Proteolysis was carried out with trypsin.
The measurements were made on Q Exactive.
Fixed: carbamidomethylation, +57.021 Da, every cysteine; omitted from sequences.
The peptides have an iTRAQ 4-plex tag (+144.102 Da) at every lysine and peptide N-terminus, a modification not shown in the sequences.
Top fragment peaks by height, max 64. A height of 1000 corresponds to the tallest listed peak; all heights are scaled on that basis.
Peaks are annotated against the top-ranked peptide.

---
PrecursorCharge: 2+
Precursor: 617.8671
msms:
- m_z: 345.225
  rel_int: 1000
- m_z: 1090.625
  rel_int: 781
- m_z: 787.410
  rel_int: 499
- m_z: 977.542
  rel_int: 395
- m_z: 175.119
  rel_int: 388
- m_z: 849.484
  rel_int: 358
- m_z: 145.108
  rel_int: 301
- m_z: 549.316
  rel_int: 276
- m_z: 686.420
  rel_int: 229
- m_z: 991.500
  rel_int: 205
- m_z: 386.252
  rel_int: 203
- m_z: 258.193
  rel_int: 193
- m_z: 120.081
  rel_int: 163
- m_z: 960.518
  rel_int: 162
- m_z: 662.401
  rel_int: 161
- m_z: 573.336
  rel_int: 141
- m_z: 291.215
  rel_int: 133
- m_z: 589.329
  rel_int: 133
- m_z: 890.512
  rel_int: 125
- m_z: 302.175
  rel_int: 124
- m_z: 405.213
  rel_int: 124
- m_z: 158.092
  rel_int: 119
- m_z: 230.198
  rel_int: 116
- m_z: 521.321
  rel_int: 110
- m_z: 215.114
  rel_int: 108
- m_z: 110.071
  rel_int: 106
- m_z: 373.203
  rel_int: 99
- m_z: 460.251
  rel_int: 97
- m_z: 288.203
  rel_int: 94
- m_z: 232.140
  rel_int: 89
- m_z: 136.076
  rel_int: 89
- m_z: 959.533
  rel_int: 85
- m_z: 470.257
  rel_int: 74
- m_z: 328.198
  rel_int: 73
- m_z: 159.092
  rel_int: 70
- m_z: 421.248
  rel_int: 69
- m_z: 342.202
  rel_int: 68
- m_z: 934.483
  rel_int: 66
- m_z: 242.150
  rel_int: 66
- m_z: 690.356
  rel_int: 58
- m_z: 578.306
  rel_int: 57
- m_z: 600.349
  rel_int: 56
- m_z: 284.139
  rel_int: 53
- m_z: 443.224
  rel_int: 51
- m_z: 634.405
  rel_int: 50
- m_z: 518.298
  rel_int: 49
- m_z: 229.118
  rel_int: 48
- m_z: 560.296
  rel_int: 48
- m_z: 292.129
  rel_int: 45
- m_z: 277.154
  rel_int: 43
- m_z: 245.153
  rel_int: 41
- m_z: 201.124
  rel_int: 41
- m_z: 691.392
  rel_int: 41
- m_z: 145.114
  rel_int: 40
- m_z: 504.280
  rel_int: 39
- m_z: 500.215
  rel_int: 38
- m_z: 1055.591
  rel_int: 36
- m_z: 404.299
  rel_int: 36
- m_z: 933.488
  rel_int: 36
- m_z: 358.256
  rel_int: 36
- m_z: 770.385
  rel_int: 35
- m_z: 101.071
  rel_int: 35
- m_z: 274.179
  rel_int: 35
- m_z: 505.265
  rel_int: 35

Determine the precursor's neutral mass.
The expression (m/z − 1.00728) × 2 evaluates to 1233.720 Da.

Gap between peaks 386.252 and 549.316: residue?
Delta = 163.064; match: tyrosine (Y) (residue mass 163.063).

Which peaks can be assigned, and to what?
175.119 y1+ | 232.140 y2+ | 345.225 y3+ | 460.251 y4+ | 573.336 y5+ | 686.420 y6+ | 849.484 y7+ | 977.542 y8+ | 258.193 b1+ | 386.252 b2+ | 549.316 b3+ | 662.401 b4+ | 890.512 b6+ | 158.092 y1-NH3+ | 215.114 y2-NH3+ | 328.198 y3-NH3+ | 443.224 y4-NH3+ | 959.533 y8-H2O+ | 960.518 y8-NH3+ | 230.198 a1+ | 358.256 a2+ | 521.321 a3+ | 634.405 a4+ | 201.124 internal ID-CO | 229.118 internal ID | 277.154 internal YL | 292.129 internal QY | 342.202 internal LID | 405.213 internal QYL | 505.265 internal YLID | 518.298 internal QYLI | 101.071 imm. Q | 136.076 imm. Y | 145.108 cleaved tag

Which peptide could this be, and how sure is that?
LQYLIDLGR, probability 99%